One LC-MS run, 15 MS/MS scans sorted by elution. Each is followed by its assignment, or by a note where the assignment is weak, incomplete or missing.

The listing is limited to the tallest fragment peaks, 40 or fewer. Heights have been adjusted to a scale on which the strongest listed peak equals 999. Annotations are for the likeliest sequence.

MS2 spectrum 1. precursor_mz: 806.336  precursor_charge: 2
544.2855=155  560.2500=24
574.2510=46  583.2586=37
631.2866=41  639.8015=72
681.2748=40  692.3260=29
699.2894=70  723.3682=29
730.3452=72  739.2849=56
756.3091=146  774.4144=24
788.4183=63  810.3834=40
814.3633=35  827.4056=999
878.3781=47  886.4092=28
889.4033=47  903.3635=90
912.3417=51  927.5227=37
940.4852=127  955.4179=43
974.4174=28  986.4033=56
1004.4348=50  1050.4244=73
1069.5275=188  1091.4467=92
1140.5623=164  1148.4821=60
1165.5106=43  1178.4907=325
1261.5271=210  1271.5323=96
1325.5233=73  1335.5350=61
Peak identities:
  889.4033 y8
  1004.4348 y9
  1091.4467 y10
  1178.4907 y11
  1325.5233 y12
  878.3781 b8
  1335.5350 b13
  986.4033 y9-H2O
  1261.5271 y12-CH4SO
  1271.5323 b13-CH4SO
Possible peptides:
1. DAVM[Oxidation]SSDRPGGMDAW with an M+1 precursor, 0.99
PTMs: oxidation on M4

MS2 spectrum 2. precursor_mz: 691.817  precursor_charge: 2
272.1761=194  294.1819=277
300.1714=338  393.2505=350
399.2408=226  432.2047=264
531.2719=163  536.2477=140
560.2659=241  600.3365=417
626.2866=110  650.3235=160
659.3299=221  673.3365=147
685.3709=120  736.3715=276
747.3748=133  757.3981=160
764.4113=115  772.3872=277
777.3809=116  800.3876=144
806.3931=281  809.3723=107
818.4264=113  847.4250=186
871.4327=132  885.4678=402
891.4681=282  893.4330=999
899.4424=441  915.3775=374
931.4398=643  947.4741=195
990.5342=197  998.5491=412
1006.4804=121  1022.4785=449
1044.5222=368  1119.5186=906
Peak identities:
  432.2047 y3
  531.2719 y4
  659.3299 y5
  806.3931 y6
  893.4330 y7
  1022.4785 y8
  1119.5186 y9
  560.2659 y9(2+)
Possible peptides:
1. DFPESFQVPC[Carbamidomethyl]R with an M+1 precursor, 0.99
PTMs: carbamidomethylation on C10

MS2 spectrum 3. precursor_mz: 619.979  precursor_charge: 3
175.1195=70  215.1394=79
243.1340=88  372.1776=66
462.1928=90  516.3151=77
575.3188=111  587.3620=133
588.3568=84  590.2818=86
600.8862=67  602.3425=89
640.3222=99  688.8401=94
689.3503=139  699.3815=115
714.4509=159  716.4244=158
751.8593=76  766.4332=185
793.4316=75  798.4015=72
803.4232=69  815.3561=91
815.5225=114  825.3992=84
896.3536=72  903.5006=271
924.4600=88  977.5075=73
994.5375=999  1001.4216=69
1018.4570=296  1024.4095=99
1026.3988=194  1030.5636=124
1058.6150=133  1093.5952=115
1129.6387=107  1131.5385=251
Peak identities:
  175.1195 y1
  462.1928 y4
  1018.4570 y9
  1131.5385 y10
  751.8593 y13(2+)
  243.1340 b2
  815.3561 y7-H2O
  1001.4216 y9-NH3
  215.1394 a2
  372.1776 int. EIE
Possible peptides:
1. IEIEEILNAQDKN[Deamidated]GDR, 0.85
PTMs: deamidation on N13

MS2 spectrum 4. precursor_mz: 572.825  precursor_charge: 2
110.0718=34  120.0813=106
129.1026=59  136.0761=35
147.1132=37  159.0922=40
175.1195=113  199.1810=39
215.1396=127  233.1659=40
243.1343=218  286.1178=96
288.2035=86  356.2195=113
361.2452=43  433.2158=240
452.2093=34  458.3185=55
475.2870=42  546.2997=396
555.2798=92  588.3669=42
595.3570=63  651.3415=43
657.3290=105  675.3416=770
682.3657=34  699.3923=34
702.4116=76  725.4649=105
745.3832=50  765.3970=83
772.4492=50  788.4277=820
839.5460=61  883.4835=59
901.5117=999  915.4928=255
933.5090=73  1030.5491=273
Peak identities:
  175.1195 y1
  433.2158 y4
  546.2997 y5
  675.3416 y6
  788.4277 y7
  901.5117 y8
  1030.5491 y9
  243.1343 b2
  356.2195 b3
  657.3290 y6-H2O
  215.1396 a2
Possible peptides:
1. LELLELGSNR with an M+1 precursor, 0.99
PTMs: none

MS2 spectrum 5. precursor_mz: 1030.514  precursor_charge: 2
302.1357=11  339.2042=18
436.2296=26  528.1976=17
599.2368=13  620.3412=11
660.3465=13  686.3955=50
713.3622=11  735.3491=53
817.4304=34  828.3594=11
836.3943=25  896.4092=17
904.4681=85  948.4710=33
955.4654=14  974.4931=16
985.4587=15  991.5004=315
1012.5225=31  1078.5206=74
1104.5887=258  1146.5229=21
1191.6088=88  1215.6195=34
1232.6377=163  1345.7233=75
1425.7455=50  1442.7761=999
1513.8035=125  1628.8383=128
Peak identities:
  686.3955 y7
  817.4304 y8
  904.4681 y9
  991.5004 y10
  1104.5887 y11
  1232.6377 y12
  1345.7233 y13
  1442.7761 y14
  1513.8035 y15
  1628.8383 y16
  302.1357 b3
  1215.6195 y12-NH3
  1425.7455 y14-NH3
  528.1976 b5-H2O
  599.2368 b6-H2O
  339.2042 int. PLQ
Possible peptides:
1. TEAEDAPLQLSSMGQAAALR with an M+1 precursor, 0.99
PTMs: none

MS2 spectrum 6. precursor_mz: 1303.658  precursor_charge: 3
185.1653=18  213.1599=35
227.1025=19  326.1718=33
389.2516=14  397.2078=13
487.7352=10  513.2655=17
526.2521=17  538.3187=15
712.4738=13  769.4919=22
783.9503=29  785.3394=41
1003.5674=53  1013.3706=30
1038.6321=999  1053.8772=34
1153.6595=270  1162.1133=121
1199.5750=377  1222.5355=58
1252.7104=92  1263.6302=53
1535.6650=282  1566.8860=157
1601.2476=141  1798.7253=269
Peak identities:
  389.2516 y3
  712.4738 y6
  769.4919 y7
  1038.6321 y10
  1153.6595 y11
  1252.7104 y12
  1566.8860 y15
  783.9503 y15(2+)
  1162.1133 y23(2+)
  1199.5750 y36(3+)
  213.1599 b2
  538.3187 b5
  185.1653 a2
  227.1025 int. PE
  326.1718 int. VPE
  397.2078 int. PEVA
  526.2521 int. PEVAE
Possible peptides:
1. LVVPEVAESGDATDSDKNAAGEADGEKVDPTAGPLLLTR with an M+1 precursor, 0.75
2. LVVPEVAESGDATDSDKN[Deamidated]AAGEADGEKVDPTAGPLLLTR, 0.15

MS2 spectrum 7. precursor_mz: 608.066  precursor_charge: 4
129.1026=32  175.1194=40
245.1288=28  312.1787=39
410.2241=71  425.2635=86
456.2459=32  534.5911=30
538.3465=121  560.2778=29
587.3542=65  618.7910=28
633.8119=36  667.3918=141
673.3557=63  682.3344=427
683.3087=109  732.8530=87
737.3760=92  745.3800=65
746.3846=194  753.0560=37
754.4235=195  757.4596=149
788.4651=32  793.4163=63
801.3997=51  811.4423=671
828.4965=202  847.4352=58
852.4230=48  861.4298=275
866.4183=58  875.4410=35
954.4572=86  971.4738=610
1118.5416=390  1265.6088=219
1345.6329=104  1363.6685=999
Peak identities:
  175.1194 y1
  587.3542 y5
  757.4596 y7
  828.4965 y8
  618.7910 b11(2+)
  683.3087 b12(2+)
  732.8530 b13(2+)
  534.5911 b14(3+)
Possible peptides:
1. AVLSAEQLRDEEVHAGLGELLR and an aluminium ion in place of three protons (+23.958 Da), position not fixed by the fragments, 0.40

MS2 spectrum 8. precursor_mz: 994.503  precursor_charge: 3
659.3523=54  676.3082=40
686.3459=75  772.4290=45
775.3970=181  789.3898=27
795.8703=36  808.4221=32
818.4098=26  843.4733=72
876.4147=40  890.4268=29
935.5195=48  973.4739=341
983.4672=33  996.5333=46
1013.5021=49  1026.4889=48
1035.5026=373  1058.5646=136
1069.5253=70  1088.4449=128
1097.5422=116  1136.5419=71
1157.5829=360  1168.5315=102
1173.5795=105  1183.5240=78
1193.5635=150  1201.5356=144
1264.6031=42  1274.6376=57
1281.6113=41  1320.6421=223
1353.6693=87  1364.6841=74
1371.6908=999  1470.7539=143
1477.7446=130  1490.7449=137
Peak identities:
  659.3523 y7
  772.4290 y8
  843.4733 y9
  1058.5646 y11
  1173.5795 y12
  1274.6376 y13
  1371.6908 y14
  686.3459 y14(2+)
  1470.7539 y15
  1088.4449 b11
  1201.5356 b12
  1353.6693 y14-H2O
  1183.5240 b12-H2O
  1490.7449 precursor(2+)
Possible peptides:
1. ELSGDANQSGEIPLVVPTDSQALAEAAAAR with an M+1 precursor, 0.90
PTMs: none

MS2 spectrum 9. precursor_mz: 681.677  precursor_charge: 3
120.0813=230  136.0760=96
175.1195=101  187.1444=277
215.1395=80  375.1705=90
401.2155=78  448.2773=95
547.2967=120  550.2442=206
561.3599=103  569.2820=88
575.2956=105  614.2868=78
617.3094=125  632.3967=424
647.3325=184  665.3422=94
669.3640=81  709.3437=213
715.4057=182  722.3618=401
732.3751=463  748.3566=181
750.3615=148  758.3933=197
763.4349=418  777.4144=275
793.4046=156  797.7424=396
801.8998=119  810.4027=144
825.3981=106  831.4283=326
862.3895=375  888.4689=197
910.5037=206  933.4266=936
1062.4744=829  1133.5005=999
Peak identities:
  448.2773 y4
  561.3599 y5
  632.3967 y6
  763.4349 y7
  910.5037 y8
  550.2442 b5
  862.3895 b8
  933.4266 b9
  1062.4744 b10
  1133.5005 b11
  187.1444 int. LT-CO
  215.1395 int. LT
  120.0813 imm. F
Possible peptides:
1. C[Pyro-carbamidomethyl]VGIHPTNAEAFMALTVTK, 0.70

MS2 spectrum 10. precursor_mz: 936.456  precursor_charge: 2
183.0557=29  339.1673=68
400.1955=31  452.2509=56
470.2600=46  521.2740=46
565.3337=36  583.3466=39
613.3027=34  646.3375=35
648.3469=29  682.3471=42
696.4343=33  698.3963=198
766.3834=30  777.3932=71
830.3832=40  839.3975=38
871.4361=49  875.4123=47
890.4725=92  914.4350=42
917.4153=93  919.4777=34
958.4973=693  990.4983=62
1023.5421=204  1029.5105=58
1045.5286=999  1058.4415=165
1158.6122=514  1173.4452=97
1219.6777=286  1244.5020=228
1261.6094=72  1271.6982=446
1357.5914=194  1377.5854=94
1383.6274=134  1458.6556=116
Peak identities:
  682.3471 y5
  1058.4415 y8
  1173.4452 y9
  1244.5020 y10
  1357.5914 y11
  1458.6556 y12
Possible peptides:
1. LWLTLADC[Carbamidomethyl]SEYWASR with an M+1 precursor, 0.60

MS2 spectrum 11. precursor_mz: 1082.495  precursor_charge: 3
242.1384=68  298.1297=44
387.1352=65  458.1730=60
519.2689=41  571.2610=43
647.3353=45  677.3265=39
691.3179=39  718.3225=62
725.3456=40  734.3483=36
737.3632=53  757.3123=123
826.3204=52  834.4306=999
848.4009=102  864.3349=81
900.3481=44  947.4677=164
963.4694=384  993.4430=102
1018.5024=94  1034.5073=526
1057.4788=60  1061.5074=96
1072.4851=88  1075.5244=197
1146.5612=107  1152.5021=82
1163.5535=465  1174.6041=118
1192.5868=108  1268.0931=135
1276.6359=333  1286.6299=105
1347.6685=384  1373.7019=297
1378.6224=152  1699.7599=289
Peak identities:
  519.2689 y4
  737.3632 y6
  834.4306 y7
  963.4694 y8
  1034.5073 y9
  1163.5535 y10
  1276.6359 y11
  1347.6685 y12
  864.3349 b17(2+)
Possible peptides:
1. EGEEGEGGHTATWGDVDAVALEAEPFAAC[Carbamidomethyl]IR with an M+1 precursor, 0.90
PTMs: carbamidomethylation on C29

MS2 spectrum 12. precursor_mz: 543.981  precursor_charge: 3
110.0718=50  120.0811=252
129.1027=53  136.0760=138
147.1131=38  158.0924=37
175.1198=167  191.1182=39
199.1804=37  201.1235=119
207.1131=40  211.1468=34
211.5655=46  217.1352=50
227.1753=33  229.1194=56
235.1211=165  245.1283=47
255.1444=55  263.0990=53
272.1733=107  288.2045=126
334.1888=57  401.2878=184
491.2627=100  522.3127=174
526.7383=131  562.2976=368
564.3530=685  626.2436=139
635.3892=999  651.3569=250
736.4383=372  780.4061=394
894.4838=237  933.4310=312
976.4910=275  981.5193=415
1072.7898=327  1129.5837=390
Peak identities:
  175.1198 y1
  288.2045 y2
  401.2878 y3
  564.3530 y4
  635.3892 y5
  736.4383 y6
  780.4061 b7
  158.0924 y1-NH3
  191.1182 a2
  199.1804 int. LL-CO
  201.1235 int. LD-CO
  227.1753 int. LL
  229.1194 int. LD
  235.1211 int. PH
  334.1888 int. PHV
  562.2976 int. PHVLD
  110.0718 imm. H
  120.0811 imm. F
  136.0760 imm. Y
Possible peptides:
1. FAPHVLDLTAYLLR with an M+1 precursor, 0.99
PTMs: none

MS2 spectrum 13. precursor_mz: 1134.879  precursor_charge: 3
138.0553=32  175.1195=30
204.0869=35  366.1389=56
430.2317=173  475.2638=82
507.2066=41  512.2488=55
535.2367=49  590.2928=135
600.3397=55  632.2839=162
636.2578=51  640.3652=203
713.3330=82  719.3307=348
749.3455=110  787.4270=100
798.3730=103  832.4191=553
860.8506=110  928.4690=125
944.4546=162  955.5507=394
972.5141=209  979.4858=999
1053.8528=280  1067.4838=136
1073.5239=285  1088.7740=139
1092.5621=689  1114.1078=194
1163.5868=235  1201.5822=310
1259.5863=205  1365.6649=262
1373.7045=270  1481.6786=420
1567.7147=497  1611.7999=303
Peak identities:
  175.1195 y1
  475.2638 y4
  590.2928 y5
  719.3307 y6
  832.4191 y7
  979.4858 y8
  1092.5621 y9
  1163.5868 y10
  1365.6649 y12
  1567.7147 y14
  636.2578 b5
  749.3455 b6
  1259.5863 b11-NH3
  507.2066 int. YLDD
Possible peptides:
1. EYLDDIQVQATPNSFLSDSDALFLEDQTAR with an M+1 precursor, 0.80

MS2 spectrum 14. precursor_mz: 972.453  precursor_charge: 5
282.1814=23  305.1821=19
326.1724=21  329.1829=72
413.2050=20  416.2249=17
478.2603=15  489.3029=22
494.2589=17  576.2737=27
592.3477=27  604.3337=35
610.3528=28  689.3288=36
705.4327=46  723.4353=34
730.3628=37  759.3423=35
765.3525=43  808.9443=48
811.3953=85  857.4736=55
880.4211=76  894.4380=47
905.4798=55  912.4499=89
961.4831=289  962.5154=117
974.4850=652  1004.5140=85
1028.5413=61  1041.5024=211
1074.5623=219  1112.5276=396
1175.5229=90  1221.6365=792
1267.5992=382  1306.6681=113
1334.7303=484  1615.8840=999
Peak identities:
  1267.5992 y10
  326.1724 b3
  1074.5623 b9
Possible peptides:
1. EVPFIFNQVTEMVLEMSLEVC[Carbamidomethyl]SC[Carbamidomethyl]PDLRFSMALC[Carbamidomethyl]DQEKTFR with an M+2 precursor, 0.35
2. GC[Carbamidomethyl]ALADHLLHTQAQDGAISTDAEGKEEEGESPLDSLAETFWETTK, 0.15
3. EVPFIFN[Deamidated]QVTEMVLEMSLEVC[Carbamidomethyl]SC[Carbamidomethyl]PDLRFSMALC[Carbamidomethyl]DQEKTFR with an M+1 precursor, 0.10
4. EVPFIFNQVTEMVLEMSLEVC[Carbamidomethyl]SC[Carbamidomethyl]PDLRFSMALC[Carbamidomethyl]DQ[Deamidated]EKTFR with an M+1 precursor, 0.05

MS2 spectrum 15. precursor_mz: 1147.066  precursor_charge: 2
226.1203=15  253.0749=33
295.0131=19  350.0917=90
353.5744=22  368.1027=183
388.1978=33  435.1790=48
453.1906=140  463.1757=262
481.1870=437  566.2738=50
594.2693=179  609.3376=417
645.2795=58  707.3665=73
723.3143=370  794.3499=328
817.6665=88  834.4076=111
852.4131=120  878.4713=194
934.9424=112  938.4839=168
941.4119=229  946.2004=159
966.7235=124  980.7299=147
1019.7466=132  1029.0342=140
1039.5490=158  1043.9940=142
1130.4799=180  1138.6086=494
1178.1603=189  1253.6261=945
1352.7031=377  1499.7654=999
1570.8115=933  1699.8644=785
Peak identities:
  609.3376 y5
  938.4839 y8
  1039.5490 y9
  1138.6086 y10
  1253.6261 y11
  1352.7031 y12
  1499.7654 y13
  1570.8115 y14
  1699.8644 y15
  368.1027 b3
  481.1870 b4
  594.2693 b5
  723.3143 b6
  794.3499 b7
  941.4119 b8
  350.0917 b3-H2O
  463.1757 b4-H2O
  253.0749 a2
  453.1906 a4
  566.2738 a5
Possible peptides:
1. C[Pyro-carbamidomethyl]HSLIEAFVDVTTLDGYTLR, 0.70

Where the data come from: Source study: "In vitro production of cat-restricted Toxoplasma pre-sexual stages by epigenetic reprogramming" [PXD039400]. The study's record names Homo sapiens and Toxoplasma gondii RH. Digested with trypsin. The mass spectrometer used for acquisition was Q Exactive HF.